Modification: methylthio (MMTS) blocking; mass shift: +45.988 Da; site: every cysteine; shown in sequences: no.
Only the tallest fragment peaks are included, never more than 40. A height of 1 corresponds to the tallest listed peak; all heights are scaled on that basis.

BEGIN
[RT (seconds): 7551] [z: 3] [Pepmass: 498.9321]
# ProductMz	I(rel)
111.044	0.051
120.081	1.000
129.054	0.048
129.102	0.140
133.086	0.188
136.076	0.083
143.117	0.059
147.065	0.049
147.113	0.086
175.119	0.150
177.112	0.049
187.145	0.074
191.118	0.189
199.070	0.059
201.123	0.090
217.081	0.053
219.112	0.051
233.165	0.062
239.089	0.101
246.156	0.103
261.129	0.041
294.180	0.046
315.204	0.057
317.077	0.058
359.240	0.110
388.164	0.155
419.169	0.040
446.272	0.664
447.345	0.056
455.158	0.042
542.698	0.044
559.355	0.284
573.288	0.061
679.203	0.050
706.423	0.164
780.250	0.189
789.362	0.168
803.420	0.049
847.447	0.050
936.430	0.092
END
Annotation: 120.08 imm(F), 175.12 y1, 199.07 SE-H2O internal, 201.12 SI internal, 217.08 SE internal, 246.16 y2, 359.24 y3, 446.27 y4, 559.36 y5, 573.29 b5, 706.42 y6, 789.36 b7, 936.43 b8
Leading candidate: KEDSISEFLSLAR 0.99
Calculated mass: 1493.7726 Da
Precursor error: +1.3 ppm
Explained intensity: 59%
Backbone bonds with an ion: 7 of 12
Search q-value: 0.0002
Neutral mass: 1493.774 Da
Stretches of unproven order: K1-I5, S6-E7

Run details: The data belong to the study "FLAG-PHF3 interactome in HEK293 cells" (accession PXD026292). The biological source of the sample is Homo sapiens. The sample: strain: HEK293T; material: cells (anti-FLAG immunoprecipitate); time: 48 h after transfection. enzyme=trypsin. Spectra from Q Exactive, fragmentation method HCD.